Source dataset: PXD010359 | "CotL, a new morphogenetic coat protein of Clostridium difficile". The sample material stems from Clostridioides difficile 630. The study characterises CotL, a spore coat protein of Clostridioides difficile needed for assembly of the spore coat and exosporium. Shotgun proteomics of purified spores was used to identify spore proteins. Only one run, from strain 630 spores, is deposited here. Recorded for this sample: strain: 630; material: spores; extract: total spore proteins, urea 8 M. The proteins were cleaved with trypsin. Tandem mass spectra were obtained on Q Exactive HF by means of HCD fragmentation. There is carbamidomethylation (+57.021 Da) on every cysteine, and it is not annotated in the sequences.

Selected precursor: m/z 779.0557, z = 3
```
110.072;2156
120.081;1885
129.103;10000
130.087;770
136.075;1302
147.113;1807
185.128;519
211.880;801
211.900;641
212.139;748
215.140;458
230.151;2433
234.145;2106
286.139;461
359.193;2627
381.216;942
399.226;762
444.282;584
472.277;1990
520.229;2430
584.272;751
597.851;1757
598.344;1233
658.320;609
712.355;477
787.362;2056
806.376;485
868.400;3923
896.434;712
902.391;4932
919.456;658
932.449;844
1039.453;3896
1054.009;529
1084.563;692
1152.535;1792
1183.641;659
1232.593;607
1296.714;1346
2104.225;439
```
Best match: TKEIKPNDSAVLHN(+0.98)ENYFSK
Confidence in the match: very strong
Mods: deamidation on N14; Calculated monoisotopic mass: 2334.1492 Da; Intensity explained: 83%; From protein: Glycosyl transferase, family 2 (CD630_33500, Q180J5); Position in protein: 335-354
Assignments:
```
110.072;2156 (H immonium)
120.081;1885 (F immonium)
129.103;10000 (y1-H2O+)
130.087;770 (y1-NH3+)
136.075;1302 (Y immonium)
147.113;1807 (y1+)
185.128;519 (unassigned)
211.880;801 (unassigned)
211.900;641 (unassigned)
212.139;748 (b2-H2O+)
215.140;458 (unassigned)
230.151;2433 (b2+)
234.145;2106 (y2+)
286.139;461 (unassigned)
359.193;2627 (b3+)
381.216;942 (y3+)
399.226;762 (unassigned)
444.282;584 (a4+)
472.277;1990 (b4+)
520.229;2430 (y8++)
584.272;751 (internal PNDSAV)
597.851;1757 (unassigned)
598.344;1233 (unassigned)
658.320;609 (y5+)
712.355;477 (unassigned)
787.362;2056 (y6+)
806.376;485 (unassigned)
868.400;3923 (y15++)
896.434;712 (unassigned)
902.391;4932 (y7+)
919.456;658 (unassigned)
932.449;844 (y16++)
1039.453;3896 (y8+)
1054.009;529 (unassigned)
1084.563;692 (b10+)
1152.535;1792 (y9+)
1183.641;659 (b11+)
1232.593;607 (unassigned)
1296.714;1346 (b12+)
2104.225;439 (unassigned)
```